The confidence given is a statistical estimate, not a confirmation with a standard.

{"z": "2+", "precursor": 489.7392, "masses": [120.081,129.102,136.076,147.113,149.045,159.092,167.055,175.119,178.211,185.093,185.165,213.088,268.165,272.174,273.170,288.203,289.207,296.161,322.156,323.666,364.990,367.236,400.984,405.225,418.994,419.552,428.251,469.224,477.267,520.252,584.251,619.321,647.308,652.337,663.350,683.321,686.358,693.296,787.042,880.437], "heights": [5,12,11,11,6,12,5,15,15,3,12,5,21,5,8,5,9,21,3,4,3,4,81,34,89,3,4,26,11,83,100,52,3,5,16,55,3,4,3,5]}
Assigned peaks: {"120.081": "immonium F", "175.119": "y1+", "268.165": "a3+", "296.161": "b3+", "322.156": "y2+", "405.225": "y3-CH4SO+", "469.224": "y3+", "520.252": "y4-CH4SO+", "584.251": "y4+", "619.321": "y5-CH4SO+", "683.321": "y5+"}
Sequence: [-17.0265]-QAIVDFM[+15.9949]R 99%
Mods: cyclisation to pyroglutamate on the N-terminus and oxidation on M7
Calculated mass: 977.4641 Da
Share of listed intensity explained: 54%
Bonds covered: 5 of 7
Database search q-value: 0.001
Source protein: Protein disulfide-isomerase A5 (LOC113493919, A0A7E5VHF2)
Neutral mass: 977.464 Da

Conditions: The study covers Spodoptera frugiperda and Trichoplusia ni. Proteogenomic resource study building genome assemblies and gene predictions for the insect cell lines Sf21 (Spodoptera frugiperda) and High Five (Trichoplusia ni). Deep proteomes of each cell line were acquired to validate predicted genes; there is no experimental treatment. The sample: strain: High Five; material: cells; extract: tryptic peptides, high pH reversed-phase prefractionated; method: MaxQuant Andromeda peak list, HCD FTMS. Proteins were cut into peptides with trypsin. Multiply charged fragments may be listed at their singly charged m/z, since the data were charge-deconvoluted.